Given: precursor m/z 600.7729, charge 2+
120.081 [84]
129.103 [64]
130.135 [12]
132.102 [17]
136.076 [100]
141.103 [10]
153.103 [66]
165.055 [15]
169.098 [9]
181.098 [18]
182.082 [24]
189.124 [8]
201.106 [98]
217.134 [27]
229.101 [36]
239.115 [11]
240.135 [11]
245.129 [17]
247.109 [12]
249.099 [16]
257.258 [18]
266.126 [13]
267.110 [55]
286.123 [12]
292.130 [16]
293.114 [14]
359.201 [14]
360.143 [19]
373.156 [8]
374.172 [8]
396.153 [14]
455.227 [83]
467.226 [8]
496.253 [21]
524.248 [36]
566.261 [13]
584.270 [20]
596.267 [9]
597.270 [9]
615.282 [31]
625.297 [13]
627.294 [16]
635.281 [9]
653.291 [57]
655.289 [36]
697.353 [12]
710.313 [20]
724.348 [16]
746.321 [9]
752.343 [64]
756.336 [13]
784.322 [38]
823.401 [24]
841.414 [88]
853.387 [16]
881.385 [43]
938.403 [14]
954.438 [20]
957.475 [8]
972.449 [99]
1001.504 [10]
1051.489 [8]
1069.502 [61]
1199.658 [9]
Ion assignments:
132.102 y1
189.124 y2
201.106 a2
229.101 b2
286.123 int PMG
360.143 b3
373.156 int PMGS
396.153 int EHE
455.227 y4
467.226 int SLEH
566.261 y5-18
584.270 y5
615.282 int PMGSLE
697.353 y6
746.321 b7
823.401 y8-18
841.414 y8
954.438 y9-18
972.449 y9
1051.489 y10-18
1069.502 y10
Proposed peptides: {"MPMGSLEHEGL": 0.99}
Elemental formula: C50H81N13O17S2
Calculated mass: 1199.5315 Da
Precursor error: -0.2 ppm
Intensity explained: 39%
Bonds covered: 8 of 10
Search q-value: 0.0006
Protein match: Protein mono-ADP-ribosyltransferase PARP10 (PARP10, Q53GL7)
Taxon: Homo sapiens
Residues the ladder does not order: G4-S5, H8-E9

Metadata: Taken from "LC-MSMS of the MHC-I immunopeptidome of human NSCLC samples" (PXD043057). The sample was obtained from Homo sapiens. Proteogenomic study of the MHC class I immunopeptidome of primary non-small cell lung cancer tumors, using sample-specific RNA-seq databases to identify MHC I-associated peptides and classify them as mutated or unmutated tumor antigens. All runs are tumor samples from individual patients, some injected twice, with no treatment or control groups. Sample conditions: material: lung tumor tissue; clinical group: non-small cell lung carcinoma; extract: MHC class I immunoprecipitation (W6/32), eluted peptides. Was there a digestion step? No, the peptides were measured without protease treatment. The peptides were measured on orbitrap.